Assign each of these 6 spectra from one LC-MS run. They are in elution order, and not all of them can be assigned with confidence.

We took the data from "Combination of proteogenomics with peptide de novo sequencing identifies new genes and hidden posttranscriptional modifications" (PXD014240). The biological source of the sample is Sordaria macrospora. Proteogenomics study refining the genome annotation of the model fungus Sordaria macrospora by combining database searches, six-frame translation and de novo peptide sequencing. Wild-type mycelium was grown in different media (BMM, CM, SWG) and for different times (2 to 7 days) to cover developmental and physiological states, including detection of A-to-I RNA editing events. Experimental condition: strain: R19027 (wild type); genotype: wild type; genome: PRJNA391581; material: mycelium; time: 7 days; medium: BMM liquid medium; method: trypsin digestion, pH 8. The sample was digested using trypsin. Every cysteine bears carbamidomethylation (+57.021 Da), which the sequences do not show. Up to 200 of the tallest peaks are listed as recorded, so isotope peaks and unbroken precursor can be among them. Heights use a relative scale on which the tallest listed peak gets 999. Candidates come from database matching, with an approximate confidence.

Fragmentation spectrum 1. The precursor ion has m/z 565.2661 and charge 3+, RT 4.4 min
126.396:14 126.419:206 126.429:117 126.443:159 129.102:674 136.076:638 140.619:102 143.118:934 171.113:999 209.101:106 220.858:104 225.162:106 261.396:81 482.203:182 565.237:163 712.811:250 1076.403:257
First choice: unidentified

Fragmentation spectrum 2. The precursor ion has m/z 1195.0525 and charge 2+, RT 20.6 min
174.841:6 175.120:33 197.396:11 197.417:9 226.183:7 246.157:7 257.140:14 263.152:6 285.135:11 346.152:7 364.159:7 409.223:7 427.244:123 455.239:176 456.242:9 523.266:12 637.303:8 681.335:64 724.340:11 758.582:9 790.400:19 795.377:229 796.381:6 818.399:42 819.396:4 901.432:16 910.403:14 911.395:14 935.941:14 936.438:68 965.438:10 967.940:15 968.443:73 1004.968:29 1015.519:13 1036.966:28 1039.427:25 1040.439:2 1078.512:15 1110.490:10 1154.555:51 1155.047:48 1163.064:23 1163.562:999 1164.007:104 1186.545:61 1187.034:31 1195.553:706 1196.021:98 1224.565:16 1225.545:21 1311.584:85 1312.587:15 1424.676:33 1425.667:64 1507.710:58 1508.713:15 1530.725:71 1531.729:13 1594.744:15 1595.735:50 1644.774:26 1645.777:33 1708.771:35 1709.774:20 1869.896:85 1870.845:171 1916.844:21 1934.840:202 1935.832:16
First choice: (-17.03)-QSSAQPQTPGLSMTNSSHAHPSR (weak, 60%)
Annotated peaks: y12 = 1311.584 | p-NH3(2+) = 1186.545 | y13 = 1424.676 | y1 = 175.120 | y11 = 1224.565 | y12 M+1 = 1312.587 | b11 = 1078.512 | b10 = 965.438

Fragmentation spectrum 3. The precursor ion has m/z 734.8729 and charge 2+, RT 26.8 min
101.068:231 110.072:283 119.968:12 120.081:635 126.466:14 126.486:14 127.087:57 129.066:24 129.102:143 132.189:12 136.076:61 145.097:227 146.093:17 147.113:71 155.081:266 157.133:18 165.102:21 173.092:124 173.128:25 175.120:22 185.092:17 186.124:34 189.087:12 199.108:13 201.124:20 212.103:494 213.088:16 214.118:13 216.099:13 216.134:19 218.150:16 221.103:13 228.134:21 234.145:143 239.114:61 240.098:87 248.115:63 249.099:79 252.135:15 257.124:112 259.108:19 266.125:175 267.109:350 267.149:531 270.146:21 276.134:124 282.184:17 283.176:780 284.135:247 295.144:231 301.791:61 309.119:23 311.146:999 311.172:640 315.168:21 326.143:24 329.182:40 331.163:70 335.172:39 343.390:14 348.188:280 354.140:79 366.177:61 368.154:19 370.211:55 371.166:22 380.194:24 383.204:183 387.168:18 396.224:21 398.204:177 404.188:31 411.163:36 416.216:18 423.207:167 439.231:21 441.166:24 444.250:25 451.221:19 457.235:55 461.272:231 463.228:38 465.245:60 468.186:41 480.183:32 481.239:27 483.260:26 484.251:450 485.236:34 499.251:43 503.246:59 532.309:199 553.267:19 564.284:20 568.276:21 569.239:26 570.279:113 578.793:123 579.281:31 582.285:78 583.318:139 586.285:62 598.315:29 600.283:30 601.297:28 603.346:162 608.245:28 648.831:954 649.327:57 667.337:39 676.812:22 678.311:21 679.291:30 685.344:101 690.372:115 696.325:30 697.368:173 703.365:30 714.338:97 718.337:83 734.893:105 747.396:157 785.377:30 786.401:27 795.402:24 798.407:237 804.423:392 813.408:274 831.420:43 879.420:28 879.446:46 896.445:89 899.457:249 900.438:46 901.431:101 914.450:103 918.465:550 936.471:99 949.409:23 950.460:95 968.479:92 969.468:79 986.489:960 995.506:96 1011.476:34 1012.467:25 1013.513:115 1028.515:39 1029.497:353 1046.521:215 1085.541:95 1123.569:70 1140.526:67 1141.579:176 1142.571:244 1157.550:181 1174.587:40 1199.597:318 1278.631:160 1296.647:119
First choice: none found
Seems to contain ions of: FFQQNGGSAALNSK, 2+, precursor 734.86. Ions: y1 = 147.113 | y2 = 234.145 | b2 = 295.144 | y3 = 348.188 | y4 = 461.272 | y5 = 532.309 | y6 = 603.346 | y8 = 747.396 | y9 = 804.423 | y10 = 918.465 | y11 = 1046.521 | y12 = 1174.587

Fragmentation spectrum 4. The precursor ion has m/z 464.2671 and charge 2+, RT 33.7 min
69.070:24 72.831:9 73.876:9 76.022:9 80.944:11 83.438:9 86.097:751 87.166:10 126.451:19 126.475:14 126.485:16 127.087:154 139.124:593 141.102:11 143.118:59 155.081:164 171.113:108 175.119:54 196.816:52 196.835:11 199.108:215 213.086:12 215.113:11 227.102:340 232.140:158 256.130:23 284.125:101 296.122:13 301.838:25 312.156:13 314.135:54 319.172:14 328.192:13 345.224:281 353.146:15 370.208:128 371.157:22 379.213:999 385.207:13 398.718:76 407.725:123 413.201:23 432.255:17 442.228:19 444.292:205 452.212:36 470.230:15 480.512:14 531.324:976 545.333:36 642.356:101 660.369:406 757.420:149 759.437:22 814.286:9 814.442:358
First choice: no reliable match

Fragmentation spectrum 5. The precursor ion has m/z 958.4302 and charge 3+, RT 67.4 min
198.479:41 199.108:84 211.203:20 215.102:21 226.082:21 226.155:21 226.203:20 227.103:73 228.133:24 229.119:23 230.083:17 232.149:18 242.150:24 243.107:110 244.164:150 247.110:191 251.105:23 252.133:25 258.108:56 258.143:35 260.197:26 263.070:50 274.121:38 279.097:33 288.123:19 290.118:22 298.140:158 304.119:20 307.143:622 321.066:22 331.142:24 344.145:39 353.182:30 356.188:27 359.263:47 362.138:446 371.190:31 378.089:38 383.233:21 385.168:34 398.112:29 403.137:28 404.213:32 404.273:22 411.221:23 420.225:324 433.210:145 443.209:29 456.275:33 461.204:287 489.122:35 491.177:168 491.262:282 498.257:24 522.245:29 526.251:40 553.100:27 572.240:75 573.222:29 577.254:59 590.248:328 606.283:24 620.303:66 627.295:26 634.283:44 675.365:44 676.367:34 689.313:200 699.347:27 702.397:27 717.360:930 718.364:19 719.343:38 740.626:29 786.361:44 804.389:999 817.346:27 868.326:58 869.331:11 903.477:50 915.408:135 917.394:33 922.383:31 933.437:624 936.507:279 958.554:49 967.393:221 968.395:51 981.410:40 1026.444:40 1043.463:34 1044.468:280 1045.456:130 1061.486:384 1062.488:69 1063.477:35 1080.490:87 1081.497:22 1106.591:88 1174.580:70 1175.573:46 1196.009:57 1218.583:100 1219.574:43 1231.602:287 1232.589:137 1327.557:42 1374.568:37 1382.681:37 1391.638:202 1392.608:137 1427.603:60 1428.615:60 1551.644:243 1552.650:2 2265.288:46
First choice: unassigned

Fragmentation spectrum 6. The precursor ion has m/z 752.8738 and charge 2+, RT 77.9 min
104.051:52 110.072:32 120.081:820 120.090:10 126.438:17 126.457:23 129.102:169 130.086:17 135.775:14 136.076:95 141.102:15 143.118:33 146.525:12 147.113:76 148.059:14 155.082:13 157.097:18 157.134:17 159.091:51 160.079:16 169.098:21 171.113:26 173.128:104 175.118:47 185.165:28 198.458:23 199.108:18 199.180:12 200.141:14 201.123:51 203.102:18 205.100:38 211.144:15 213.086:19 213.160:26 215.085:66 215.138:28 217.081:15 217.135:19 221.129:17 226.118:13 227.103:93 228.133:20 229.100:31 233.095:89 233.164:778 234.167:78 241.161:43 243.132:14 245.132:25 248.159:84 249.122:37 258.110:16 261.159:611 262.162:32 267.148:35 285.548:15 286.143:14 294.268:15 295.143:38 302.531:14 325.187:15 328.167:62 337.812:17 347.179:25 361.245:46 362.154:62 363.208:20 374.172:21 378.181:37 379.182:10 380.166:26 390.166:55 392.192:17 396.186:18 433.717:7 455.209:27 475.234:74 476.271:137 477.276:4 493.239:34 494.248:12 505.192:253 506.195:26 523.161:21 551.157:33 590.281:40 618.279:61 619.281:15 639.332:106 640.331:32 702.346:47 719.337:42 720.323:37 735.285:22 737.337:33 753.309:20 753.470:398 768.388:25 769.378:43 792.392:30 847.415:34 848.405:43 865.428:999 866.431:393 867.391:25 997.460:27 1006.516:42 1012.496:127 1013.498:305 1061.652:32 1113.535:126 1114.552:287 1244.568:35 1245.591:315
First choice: not identified